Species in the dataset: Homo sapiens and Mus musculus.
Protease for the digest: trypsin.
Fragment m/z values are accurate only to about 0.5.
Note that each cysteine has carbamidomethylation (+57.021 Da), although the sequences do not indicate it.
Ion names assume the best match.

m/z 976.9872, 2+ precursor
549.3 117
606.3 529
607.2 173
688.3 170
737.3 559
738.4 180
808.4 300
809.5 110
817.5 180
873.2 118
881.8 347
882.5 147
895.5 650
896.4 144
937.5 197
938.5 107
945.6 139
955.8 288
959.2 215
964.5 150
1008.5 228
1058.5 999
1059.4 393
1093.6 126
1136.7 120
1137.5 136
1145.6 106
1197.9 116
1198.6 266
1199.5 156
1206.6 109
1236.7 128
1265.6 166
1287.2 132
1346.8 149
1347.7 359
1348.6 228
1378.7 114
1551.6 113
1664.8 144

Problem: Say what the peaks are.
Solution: 549.3 y4, 606.3 y5, 607.2 y5 13C, 688.3 b5, 737.3 y6, 738.4 y6 13C, 808.4 y7, 809.5 y7 13C, 817.5 b6, 881.8 y15++, 895.5 y8, 896.4 y8 13C, 945.6 b7, 1008.5 y9, 1058.5 b8, 1059.4 b8 13C, 1136.7 y10, 1145.6 b9, 1198.6 b10-H2O, 1265.6 y11, 1347.7 b11, 1348.6 b11 13C, 1378.7 y12, 1551.6 b13, 1664.8 b14

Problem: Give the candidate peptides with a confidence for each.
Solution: (carb)-FQQQLEQLSAMGFLNR
Certainty: probable
Not ruled out: n/a

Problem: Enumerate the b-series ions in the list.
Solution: b5, b6, b7, b8, b9, b11, b13 and b14.

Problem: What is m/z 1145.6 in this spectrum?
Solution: Ion: b9. m/z: 1145.6. Corresponds to the first 9 residues (FQQQLEQLS), charge 1+.

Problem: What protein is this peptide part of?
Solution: Ubiquilin-1 (UBQLN1, Q9UMX0, Homo sapiens), residues 547 to 562 (not unique: other genes encoding it, 1).